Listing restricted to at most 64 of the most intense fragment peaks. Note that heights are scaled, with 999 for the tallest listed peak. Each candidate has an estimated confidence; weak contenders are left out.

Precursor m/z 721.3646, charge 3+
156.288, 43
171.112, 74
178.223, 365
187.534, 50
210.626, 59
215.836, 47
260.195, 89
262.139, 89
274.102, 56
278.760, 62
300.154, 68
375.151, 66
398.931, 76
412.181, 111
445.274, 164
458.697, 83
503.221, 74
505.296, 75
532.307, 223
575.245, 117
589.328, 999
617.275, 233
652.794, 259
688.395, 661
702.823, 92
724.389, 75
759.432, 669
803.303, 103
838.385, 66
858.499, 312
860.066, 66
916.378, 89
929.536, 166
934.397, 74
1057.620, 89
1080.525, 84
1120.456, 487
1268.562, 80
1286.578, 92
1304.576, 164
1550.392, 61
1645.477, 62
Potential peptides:
1. SGETEDTTIADLAVAVGSGQIK (prob. 0.99)
Modifications: none
Formula: C90H152N24O37
Theoretical neutral mass: 2161.0750 Da
Error: -1.4 ppm
Explained intensity: 65%
Cleavages seen: 12 of 21
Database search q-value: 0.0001
Protein's organism: Mycolicibacterium smegmatis
Order taken from the database: S1-E3, E5-I9, A10-D11, G19-Q20, I21-K22
What each peak is: 171.11 is int(AV); 260.20 is y2; 274.10 is b3; 300.15 is int(IAD); 375.15 is b4; 445.27 is y4; 532.31 is y5; 589.33 is y6; 688.40 is y7; 759.43 is y8; 803.30 is b8-H2O; 858.50 is y9; 916.38 is b9-H2O; 929.54 is y10; 934.40 is b9; 1120.46 is b11; 1286.58 is b13-H2O; 1304.58 is b13

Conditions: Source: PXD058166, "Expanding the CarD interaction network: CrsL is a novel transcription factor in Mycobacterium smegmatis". Origin (species): Mycolicibacterium smegmatis. Conditions of this sample: material: cells; genotype: ApeB-FLAG; treatment: anhydrotetracycline induction; dose: 10 ng/mL anhydrotetracycline; time: stationary phase (24 h); medium: Middlebrook 7H9 with 0.2% glycerol and 0.05% Tween 80; extract: anti-FLAG immunoprecipitation eluate. The proteins had been digested by trypsin. MS/MS on Orbitrap Fusion Lumos, fragmentation by HCD.